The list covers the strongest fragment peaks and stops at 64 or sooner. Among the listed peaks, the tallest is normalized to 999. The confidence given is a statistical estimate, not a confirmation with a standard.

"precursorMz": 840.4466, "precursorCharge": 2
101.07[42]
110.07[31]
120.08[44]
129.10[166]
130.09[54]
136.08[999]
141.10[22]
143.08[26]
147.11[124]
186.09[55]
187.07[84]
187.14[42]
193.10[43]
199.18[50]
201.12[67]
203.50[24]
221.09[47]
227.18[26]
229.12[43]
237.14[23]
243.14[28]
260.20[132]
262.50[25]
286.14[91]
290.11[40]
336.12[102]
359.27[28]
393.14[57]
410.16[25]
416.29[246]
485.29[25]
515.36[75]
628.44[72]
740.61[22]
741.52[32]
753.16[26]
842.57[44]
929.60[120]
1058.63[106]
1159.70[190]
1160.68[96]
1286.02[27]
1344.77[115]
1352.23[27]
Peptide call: DGYGQTESTLLVGVLK
ID confidence: confident
Precursor error: +0.5 ppm; Intensity explained: 78%; Bonds covered: 13 of 15; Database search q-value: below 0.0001; Measured neutral mass: 1678.879 Da
Ions assigned: Q immonium (101.07) | y1-H2O (129.10) | y1-NH3 (130.09) | Y immonium (136.08) | y1 (147.11) | GQ internal (186.09) | GY-CO internal (193.10) | LL-CO internal (199.18) | GY internal (221.09) | LL internal (227.18) | y2 (260.20) | b3 (336.12) | y3 (359.27) | b4 (393.14) | y4 (416.29) | y5 (515.36) | y6 (628.44) | y7 (741.52) | y8 (842.57) | y9 (929.60) | y10 (1058.63) | y11 (1159.70) | y13 (1344.77)

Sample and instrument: The sample comes from Bacillus subtilis subsp. subtilis str. 168. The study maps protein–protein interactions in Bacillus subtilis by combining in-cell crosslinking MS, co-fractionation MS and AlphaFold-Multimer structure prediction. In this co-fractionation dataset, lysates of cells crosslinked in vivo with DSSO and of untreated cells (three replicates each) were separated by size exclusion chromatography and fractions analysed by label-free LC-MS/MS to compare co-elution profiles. Sample details: strain: 168. The digesting enzyme was trypsin. Data were collected on Q Exactive.